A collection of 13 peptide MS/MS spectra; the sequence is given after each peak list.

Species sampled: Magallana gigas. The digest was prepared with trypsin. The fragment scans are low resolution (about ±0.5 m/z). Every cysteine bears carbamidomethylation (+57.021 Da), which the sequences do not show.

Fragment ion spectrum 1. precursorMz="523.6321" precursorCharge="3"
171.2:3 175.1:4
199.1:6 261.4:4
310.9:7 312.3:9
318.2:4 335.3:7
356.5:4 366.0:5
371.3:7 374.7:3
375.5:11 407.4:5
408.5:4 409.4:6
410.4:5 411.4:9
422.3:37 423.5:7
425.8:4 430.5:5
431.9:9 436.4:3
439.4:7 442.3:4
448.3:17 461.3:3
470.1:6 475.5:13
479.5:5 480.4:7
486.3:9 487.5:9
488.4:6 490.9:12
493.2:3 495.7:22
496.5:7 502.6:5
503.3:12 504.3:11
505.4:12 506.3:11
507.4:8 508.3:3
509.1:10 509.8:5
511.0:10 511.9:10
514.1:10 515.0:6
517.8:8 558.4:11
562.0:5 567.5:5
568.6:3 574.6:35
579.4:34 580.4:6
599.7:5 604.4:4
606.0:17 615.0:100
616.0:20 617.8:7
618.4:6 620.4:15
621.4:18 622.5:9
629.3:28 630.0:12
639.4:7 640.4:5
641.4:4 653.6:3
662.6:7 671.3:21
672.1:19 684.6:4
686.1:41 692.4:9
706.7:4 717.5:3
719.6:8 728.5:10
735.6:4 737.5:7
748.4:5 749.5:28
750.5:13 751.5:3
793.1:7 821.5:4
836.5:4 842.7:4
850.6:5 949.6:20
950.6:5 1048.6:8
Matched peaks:
y1	175.1
y2	335.3
y3	422.3
y5	620.4
y6	748.4
y7^2+	439.4
y8^2+	495.7
y11^2+	629.3
y12^2+	686.1
y13^2+	735.6
b2	199.1
b3	312.3
b4	409.4
b5	480.4
b6	579.4
b7	692.4
b8	821.5
b8^2+	411.4
b9	949.6
b9^2+	475.5
b10	1048.6
b11^2+	574.6
y4-H2O	503.3
a2	171.2
precursor-H2O^3+	517.8
y3 iso1	423.5
b6 iso1	580.4
b9 iso1	950.6
Best match: VVLPAVLEQVVSCR
Reliability: 99%
Mass error: -0.7 ppm
Bond coverage: 13 of 13

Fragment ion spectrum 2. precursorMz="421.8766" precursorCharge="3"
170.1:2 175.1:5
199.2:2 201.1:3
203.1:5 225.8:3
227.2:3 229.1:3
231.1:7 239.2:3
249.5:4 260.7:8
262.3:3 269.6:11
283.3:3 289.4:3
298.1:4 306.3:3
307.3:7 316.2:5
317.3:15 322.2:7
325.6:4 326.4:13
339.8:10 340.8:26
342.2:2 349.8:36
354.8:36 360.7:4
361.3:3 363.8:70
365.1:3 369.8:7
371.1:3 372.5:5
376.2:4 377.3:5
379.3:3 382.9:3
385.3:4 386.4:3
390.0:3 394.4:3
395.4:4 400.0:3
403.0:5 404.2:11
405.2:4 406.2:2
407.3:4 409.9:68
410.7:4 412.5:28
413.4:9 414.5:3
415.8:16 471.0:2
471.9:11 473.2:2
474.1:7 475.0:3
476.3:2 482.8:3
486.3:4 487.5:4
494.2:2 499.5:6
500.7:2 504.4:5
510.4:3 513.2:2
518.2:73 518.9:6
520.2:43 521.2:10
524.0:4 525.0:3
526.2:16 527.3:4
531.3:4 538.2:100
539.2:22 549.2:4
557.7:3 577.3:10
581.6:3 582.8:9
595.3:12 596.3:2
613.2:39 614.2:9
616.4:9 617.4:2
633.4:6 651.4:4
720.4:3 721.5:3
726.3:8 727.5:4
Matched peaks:
y1	175.1
y2	322.2
y4	538.2
y4^2+	269.6
y5^2+	326.4
b5	526.2
b6	613.2
b7	726.3
b7^2+	363.8
b9^2+	471.9
y5-H2O^2+	317.3
b6-H2O	595.3
b7-H2O^2+	354.8
b5 iso1	527.3
y4 iso1	539.2
b6-H2O iso1	596.3
b6 iso1	614.2
b7 iso1	727.5
Best match: THVGMSIDTFR
Reliability: 99%
Mass error: +0.2 ppm
Bond coverage: 5 of 10

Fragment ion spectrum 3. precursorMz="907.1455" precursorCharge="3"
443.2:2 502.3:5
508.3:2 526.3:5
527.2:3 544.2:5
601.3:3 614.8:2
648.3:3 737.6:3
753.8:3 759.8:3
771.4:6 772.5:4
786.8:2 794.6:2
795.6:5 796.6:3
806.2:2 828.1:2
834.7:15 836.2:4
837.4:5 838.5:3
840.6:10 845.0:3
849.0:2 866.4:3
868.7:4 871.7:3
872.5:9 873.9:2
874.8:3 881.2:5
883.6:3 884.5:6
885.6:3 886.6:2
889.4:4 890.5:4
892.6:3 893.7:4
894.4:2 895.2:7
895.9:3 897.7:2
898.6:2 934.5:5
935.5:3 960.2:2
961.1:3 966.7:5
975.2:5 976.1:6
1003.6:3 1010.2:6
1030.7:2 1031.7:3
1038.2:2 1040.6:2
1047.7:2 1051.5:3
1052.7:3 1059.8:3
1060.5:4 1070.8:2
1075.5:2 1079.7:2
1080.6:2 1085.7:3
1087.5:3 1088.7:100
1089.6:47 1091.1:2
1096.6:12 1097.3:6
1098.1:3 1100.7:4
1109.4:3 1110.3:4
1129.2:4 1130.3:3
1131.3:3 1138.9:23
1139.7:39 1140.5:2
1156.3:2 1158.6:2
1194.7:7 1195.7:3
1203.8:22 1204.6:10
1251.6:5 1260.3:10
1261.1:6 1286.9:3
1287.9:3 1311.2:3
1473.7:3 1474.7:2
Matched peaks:
y5	502.3
y6	601.3
y8	771.4
y9	934.5
y10	1047.7
y14	1473.7
y20^2+	1088.7
y21^2+	1138.9
y22^2+	1203.8
y23^2+	1260.3
y23^3+	840.6
b4	443.2
b5	544.2
y23-H2O^3+ or y23-NH3^3+	834.7
y9 iso1	935.5
y14 iso1	1474.7
Best match: VTLETPEEPIHPAEELYGIVGANLK
Reliability: 99%
Mass error: +1.1 ppm
Bond coverage: 10 of 24

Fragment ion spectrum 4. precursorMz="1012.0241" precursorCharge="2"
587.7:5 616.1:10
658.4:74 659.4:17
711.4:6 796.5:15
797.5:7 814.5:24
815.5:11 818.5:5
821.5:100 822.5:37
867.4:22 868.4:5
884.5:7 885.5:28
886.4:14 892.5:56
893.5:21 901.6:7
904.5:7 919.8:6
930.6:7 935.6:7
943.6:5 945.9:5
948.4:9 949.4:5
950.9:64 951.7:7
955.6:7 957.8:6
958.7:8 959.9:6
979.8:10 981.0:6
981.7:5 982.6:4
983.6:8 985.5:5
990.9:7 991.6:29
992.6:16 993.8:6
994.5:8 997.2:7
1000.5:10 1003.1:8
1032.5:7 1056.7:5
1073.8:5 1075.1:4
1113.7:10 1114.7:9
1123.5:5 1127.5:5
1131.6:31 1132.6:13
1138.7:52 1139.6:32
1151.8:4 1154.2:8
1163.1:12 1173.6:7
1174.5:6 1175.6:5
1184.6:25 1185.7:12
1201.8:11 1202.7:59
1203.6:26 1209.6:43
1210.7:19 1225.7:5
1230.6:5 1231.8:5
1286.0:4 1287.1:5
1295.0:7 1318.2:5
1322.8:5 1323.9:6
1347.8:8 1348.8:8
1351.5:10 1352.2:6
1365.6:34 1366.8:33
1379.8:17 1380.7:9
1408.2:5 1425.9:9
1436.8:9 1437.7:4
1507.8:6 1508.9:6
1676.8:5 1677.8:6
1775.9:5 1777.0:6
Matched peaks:
y6	658.4
y7	821.5
y8	892.5
y9	991.6
y10	1138.7
y11	1209.6
y12	1322.8
y13	1379.8
y15	1507.8
b9	814.5
b10	885.5
b11	1032.5
b12	1131.6
b13	1202.7
b14	1365.6
b17	1676.8
b18	1775.9
b9-H2O	796.5
b10-H2O	867.4
b12-H2O	1113.7
b13-H2O	1184.6
b14-H2O	1347.8
precursor-H2O^2+	1003.1
y6 iso1	659.4
b9-H2O iso1	797.5
b9 iso1	815.5
y7 iso1	822.5
b10-H2O iso1	868.4
b10 iso1	886.4
y8 iso1	893.5
y9 iso1	992.6
b12-H2O iso1	1114.7
b12 iso1	1132.6
y10 iso1	1139.6
b13-H2O iso1	1185.7
b13 iso1	1203.6
y11 iso1	1210.7
b14-H2O iso1	1348.8
b14 iso1	1366.8
y13 iso1	1380.7
y15 iso1	1508.9
b18 iso1	1777.0
Best match: DVATEGAGLAFVAYPDVVTK
Reliability: 99%
Mass error: +1.3 ppm
Bond coverage: 11 of 19

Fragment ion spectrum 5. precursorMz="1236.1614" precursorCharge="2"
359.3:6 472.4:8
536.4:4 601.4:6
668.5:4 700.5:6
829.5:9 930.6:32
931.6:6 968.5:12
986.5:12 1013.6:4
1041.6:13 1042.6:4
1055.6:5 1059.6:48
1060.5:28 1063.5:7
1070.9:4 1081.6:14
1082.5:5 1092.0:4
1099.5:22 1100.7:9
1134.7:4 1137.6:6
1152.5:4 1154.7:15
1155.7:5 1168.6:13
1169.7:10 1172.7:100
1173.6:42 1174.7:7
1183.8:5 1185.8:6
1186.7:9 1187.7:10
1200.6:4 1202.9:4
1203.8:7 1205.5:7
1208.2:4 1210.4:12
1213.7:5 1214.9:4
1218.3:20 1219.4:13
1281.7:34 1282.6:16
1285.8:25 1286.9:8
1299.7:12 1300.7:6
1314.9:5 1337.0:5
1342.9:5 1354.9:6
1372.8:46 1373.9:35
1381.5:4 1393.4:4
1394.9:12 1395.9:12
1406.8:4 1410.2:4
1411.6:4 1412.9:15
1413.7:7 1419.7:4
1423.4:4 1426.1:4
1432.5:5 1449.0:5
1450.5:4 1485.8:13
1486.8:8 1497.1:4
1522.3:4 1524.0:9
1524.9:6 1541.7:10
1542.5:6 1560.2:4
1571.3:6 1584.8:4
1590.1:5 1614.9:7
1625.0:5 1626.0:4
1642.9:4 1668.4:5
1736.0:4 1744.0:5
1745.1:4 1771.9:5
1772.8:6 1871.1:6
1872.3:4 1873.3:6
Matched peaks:
y3	359.3
y4	472.4
y5	601.4
y7	829.5
y8	930.6
y9	1059.6
y10	1172.7
y11	1285.8
y12	1372.8
y13	1485.8
y14	1614.9
y15	1744.0
b9	986.5
b10	1099.5
b11	1186.7
b12	1299.7
b13	1412.9
b14	1541.7
b15	1642.9
b16	1771.9
b17	1871.1
y9-H2O	1041.6
y10-H2O	1154.7
b9-H2O	968.5
b10-H2O	1081.6
b11-H2O	1168.6
b12-H2O	1281.7
b13-H2O	1394.9
b15-H2O	1625.0
y8 iso1	931.6
y9 iso1	1060.5
b10 iso1	1100.7
b11-H2O iso1	1169.7
y10 iso1	1173.6
b12-H2O iso1	1282.6
y11 iso1	1286.9
b12 iso1	1300.7
y12 iso1	1373.9
b13-H2O iso1	1395.9
b13 iso1	1413.7
y13 iso1	1486.8
b15-H2O iso1	1626.0
y15 iso1	1745.1
b16 iso1	1772.8
b17 iso1	1872.3
Best match: GTVIDIEEEISILETEVEILAR
Reliability: 99%
Mass error: +1.1 ppm
Bond coverage: 13 of 21

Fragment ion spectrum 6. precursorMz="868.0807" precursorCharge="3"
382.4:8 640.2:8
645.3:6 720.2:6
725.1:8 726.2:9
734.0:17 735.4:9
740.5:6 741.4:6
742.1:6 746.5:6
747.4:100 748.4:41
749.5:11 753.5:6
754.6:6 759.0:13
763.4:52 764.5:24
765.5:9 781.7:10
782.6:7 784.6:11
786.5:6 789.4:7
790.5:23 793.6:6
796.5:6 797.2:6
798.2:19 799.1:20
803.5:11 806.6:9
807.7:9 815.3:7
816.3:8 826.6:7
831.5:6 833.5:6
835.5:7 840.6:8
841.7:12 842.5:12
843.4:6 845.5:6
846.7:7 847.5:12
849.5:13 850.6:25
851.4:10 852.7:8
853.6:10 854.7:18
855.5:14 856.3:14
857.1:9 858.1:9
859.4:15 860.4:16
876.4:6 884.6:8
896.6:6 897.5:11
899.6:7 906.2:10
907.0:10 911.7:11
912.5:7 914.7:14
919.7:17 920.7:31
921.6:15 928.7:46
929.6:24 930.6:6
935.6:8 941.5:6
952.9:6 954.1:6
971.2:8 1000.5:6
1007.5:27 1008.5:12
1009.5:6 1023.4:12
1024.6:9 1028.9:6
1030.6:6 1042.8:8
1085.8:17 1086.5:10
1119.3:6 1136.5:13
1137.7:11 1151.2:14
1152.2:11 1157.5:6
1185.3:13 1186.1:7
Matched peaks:
y7	747.4
y9	1007.5
y10	1136.5
y13^2+	781.7
b12^2+	734.0
b15^2+	928.7
b20^2+	1185.3
y8 or y15^2+	860.4
y7 iso1	748.4
y9 iso1	1008.5
y10 iso1	1137.7
Best match: LLHYIDQSADM(ox)YEFIPMDAVSK
Reliability: 85%
Mass error: +2.7 ppm
Bond coverage: 5 of 21

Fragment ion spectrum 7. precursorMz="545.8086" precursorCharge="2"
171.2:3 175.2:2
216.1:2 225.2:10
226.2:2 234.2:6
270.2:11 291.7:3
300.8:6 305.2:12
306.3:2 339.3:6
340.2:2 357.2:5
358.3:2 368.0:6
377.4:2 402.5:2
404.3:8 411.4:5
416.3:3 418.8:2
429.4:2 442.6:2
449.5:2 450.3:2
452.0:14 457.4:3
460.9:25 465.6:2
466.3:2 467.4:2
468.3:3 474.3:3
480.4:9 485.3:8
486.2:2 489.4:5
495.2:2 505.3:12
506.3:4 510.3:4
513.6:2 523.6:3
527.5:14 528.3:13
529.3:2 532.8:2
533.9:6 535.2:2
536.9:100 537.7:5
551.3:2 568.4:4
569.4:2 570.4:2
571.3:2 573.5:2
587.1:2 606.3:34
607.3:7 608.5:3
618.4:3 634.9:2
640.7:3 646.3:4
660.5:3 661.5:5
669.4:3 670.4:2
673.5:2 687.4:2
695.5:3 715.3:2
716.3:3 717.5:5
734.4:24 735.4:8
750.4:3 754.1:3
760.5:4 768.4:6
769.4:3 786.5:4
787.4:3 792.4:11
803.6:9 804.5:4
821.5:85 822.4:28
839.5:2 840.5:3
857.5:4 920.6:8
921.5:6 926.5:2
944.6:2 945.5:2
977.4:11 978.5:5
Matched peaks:
y2	234.2
y3	305.2
y4	404.3
y5	505.3
y6	606.3
y7	734.4
y8	821.5
y9	920.6
y9^2+	460.9
y10	977.4
b2	171.2
b3	270.2
b4	357.2
b5	485.3
b7	687.4
b8	786.5
b9	857.5
y9-H2O^2+	452.0
y10-H2O^2+	480.4
b4-H2O	339.3
b5-NH3	468.3
b6-H2O	568.4
b7-H2O	669.4
b8-H2O	768.4
b9-H2O	839.5
b9-NH3	840.5
precursor-H2O^2+	536.9
b5 iso1	486.2
y5 iso1	506.3
y6 iso1	607.3
y7 iso1	735.4
b8 iso1	787.4
y8 iso1	822.4
y10 iso1	978.5
Best match: LGVSQTTVASK
Reliability: 99%
Mass error: -0.3 ppm
Bond coverage: 9 of 10

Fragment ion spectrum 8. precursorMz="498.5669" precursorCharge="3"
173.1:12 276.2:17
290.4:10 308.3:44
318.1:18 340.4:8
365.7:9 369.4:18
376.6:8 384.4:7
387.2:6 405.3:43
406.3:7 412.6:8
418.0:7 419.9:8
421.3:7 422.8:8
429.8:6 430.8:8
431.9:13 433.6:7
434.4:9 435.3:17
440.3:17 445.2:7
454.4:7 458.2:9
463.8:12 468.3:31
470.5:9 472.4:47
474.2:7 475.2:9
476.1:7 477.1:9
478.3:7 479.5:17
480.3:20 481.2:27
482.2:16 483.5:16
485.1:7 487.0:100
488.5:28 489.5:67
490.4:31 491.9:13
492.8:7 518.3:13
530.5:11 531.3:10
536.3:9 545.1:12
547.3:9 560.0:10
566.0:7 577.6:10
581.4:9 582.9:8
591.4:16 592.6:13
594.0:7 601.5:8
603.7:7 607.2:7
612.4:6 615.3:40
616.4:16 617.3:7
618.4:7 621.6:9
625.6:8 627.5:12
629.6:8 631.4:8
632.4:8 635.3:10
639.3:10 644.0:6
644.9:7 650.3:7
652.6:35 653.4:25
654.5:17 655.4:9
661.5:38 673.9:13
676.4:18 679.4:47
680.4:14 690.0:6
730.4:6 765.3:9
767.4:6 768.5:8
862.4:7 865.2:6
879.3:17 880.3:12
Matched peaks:
y2	276.2
y3	405.3
y5	615.3
y5^2+	308.3
y7^2+	422.8
y9^2+	530.5
y11^2+	661.5
b2	173.1
b4	435.3
b5	536.3
b6	650.3
b7	765.3
b8	879.3
b8^2+	440.3
y4 or b5-H2O	518.3
y3 iso1	406.3
y5 iso1	616.4
b8 iso1	880.3
Best match: TADFTNDNPLETR
Reliability: 99%
Mass error: -0.4 ppm
Bond coverage: 8 of 12

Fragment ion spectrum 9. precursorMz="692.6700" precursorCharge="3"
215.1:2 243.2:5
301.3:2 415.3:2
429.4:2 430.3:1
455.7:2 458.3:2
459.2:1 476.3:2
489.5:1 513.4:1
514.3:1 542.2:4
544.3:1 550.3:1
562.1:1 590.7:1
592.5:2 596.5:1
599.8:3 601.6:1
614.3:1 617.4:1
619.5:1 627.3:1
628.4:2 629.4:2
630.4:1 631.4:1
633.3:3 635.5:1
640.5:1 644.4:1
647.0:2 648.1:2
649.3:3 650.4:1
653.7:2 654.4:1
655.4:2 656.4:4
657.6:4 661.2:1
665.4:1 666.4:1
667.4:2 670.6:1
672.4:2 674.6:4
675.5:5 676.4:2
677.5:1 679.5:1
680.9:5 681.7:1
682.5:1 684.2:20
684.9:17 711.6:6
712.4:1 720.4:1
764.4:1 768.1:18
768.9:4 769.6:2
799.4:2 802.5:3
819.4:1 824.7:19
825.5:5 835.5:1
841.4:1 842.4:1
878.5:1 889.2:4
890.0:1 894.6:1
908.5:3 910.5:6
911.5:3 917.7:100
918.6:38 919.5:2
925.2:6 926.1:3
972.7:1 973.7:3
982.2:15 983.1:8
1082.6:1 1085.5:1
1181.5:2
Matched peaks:
y12^2+	711.6
y13^2+	768.1
y14^2+	824.7
y15^2+	889.2
y16^2+	917.7
y17^2+	982.2
b2	243.2
b5	542.2
b6	655.4
y16-H2O^2+	908.5
Best match: IEGEIIDDDIENKEQSTK
Reliability: 99%
Mass error: -1.2 ppm
Bond coverage: 6 of 17

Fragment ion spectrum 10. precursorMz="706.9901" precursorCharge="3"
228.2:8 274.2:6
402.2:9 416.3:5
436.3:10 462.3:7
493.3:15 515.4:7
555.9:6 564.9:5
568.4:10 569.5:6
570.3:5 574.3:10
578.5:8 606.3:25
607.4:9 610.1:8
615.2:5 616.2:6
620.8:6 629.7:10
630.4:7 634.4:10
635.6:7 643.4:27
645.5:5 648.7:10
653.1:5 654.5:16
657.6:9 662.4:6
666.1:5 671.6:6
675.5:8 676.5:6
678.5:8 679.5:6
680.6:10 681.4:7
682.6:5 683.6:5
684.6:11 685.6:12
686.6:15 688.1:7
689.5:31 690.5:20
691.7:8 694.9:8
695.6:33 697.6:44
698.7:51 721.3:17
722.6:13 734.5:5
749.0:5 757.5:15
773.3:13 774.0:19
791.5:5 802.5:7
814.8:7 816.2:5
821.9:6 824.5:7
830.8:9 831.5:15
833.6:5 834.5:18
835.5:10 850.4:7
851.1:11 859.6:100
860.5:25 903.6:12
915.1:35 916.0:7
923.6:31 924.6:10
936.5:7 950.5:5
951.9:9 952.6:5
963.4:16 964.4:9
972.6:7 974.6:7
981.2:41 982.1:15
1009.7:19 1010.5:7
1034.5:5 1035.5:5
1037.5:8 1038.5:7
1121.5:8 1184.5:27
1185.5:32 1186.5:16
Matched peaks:
y4	436.3
y5	493.3
y6	606.3
y7	721.3
y8	834.5
y9	963.4
y10	1034.5
y11	1121.5
y12^2+	629.7
y14^2+	773.3
y15^2+	830.8
y16^2+	859.6
y17^2+	923.6
y18^2+	981.2
y18^3+	654.5
y19^2+	1009.7
b3	274.2
b4	402.2
b6	574.3
b12^2+	643.4
b14^2+	757.5
b18^2+	936.5
b12-H2O^2+	634.4
y6 iso1	607.4
y8 iso1	835.5
y9 iso1	964.4
Best match: TGDQGDTWHSAEIDIGTSTK
Reliability: 99%
Mass error: -0.8 ppm
Bond coverage: 16 of 19

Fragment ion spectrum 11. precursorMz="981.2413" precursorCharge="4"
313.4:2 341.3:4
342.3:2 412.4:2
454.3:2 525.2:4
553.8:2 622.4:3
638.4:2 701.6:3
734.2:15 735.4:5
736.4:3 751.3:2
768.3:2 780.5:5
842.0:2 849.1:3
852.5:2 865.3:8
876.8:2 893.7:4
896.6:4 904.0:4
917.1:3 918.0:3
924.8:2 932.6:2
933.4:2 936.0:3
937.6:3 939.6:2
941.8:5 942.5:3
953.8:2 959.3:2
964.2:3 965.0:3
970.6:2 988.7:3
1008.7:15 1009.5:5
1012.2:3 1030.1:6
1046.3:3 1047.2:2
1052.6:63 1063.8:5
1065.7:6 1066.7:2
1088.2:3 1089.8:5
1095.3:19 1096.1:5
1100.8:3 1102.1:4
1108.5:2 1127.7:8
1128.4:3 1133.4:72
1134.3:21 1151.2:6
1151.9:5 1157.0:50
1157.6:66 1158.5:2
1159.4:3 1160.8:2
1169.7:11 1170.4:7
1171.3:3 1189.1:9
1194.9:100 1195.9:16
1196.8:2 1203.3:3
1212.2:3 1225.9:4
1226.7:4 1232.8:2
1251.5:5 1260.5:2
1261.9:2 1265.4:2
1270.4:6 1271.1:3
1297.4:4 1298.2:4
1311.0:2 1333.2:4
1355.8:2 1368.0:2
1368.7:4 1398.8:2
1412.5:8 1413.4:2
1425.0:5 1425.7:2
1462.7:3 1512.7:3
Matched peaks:
y6	734.2
y18^2+	1030.1
y19^2+	1065.7
y21^2+	1169.7
y23^2+	1261.9
y28^3+	1008.7
y29^3+	1052.6
y30^3+	1095.3
y31^3+	1133.4
y32^3+	1157.0
b4	341.3
b5	454.3
b6	525.2
b8	768.3
b24^2+ or y33^3+	1194.9
y6 iso1	735.4
Best match: IGGILANEMTVDDAALHAAIIAINEAIDKEDPEETMK
Reliability: 99%
Mass error: -0.7 ppm
Bond coverage: 11 of 36

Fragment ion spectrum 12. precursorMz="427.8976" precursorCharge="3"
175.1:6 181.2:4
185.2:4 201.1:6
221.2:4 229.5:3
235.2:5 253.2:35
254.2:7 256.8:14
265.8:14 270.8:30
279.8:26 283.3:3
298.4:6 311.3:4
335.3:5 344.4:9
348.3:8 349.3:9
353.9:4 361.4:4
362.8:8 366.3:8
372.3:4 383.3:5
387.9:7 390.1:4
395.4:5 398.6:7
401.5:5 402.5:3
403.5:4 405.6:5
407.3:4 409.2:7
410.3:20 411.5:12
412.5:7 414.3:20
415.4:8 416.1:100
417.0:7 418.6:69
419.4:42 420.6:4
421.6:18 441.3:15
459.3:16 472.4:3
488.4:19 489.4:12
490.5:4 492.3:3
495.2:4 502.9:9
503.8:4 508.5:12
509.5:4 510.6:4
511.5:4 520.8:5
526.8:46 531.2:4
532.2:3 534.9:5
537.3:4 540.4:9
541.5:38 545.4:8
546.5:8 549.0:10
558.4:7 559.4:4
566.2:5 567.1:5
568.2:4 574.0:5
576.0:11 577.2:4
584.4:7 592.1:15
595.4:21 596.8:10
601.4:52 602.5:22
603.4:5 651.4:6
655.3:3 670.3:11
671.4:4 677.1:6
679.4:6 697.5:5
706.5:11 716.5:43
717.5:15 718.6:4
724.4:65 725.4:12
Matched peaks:
y3	361.4
y4	508.5
y5	595.4
y6	724.4
y6^2+	362.8
b4	459.3
b5	558.4
b5^2+	279.8
b4-H2O	441.3
b5-H2O^2+	270.8
b9-H2O^2+	502.9
y4 iso1	509.5
b5 iso1	559.4
y6 iso1	725.4
Best match: RSQSVESFTLK
Reliability: 95%
Mass error: -1.2 ppm
Bond coverage: 5 of 10

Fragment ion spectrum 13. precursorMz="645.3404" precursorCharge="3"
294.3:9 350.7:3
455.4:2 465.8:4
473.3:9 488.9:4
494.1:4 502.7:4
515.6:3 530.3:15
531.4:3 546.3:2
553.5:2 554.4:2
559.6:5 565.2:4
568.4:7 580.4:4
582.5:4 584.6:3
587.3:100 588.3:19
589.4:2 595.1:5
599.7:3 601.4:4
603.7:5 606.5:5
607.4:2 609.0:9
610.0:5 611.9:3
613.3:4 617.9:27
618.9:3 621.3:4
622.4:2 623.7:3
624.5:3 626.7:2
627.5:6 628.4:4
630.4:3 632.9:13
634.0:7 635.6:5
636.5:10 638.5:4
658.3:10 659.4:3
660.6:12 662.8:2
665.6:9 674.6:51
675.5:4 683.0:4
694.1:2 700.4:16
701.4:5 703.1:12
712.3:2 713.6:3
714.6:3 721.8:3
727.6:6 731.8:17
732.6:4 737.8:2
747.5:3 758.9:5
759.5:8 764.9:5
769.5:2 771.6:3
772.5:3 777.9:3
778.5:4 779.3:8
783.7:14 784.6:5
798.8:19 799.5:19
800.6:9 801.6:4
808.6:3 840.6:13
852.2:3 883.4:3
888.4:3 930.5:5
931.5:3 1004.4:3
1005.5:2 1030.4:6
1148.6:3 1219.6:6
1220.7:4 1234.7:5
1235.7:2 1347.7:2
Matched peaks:
y5	587.3
y5^2+	294.3
y7	799.5
y8	930.5
y8^2+	465.8
b8	1004.4
b10	1234.7
b10^2+	617.9
b11	1347.7
b11^2+	674.6
y4-NH3	473.3
b5-H2O	630.4
b10-H2O^2+	609.0
b11-H2O^2+	665.6
y6 or y12^2+	700.4
y5 iso1	588.3
y7 iso1	800.6
y8 iso1	931.5
b8 iso1	1005.5
b10 iso1	1235.7
Best match: EKYNIDQIMVIPEVSR
Reliability: 90%
Mass error: +0.8 ppm
Bond coverage: 4 of 15